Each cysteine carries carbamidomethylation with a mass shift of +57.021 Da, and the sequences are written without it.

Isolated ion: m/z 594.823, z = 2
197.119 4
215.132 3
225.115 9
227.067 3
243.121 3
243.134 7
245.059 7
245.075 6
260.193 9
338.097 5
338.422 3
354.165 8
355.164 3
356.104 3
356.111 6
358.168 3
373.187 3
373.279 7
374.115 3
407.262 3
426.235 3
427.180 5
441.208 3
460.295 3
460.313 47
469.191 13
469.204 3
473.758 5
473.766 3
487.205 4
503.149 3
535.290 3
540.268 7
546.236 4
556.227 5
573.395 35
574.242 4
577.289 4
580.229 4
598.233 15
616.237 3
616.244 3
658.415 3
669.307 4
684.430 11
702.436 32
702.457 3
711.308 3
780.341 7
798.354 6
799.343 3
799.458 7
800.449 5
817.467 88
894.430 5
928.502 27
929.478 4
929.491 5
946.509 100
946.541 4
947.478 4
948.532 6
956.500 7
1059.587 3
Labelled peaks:
227.067 int ED-H2O
243.134 b2
245.075 int ED
260.193 y2
354.165 b3-H2O
373.279 y3
460.313 y4
469.191 b4-H2O
473.758 y8(2+)
487.205 b4
573.395 y5
598.233 b5-H2O
616.244 b5
684.430 y6-H2O
702.436 y6
711.308 b6-H2O
798.354 b7-H2O
799.458 y7-H2O
800.449 y7-NH3
817.467 y7
928.502 y8-H2O
929.478 y8-NH3
946.509 y8
1059.587 y9
Best hit: ELEDEISILK (confidence 99%)
Mods: none
Formula: C52H89N11O20
Bonds covered: 8 of 9
From protein: Uncharacterized protein (NEF87_002529, A0ABY6HUV7)
Position in protein: 87-96
Species: Candidatus Lokiarchaeum
Measured neutral mass: 1187.631 Da

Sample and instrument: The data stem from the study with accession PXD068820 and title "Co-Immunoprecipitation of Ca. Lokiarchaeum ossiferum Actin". The sample was taken from Candidatus Lokiarchaeum ossiferum. Experimental condition: material: formaldehyde-crosslinked cell lysate; treatment: anti-Lokiactin antibody pull-down; extract: immunoprecipitation, on-bead digest. Proteins were proteolysed with trypsin. The experiment used timsTOF HT as its mass spectrometer.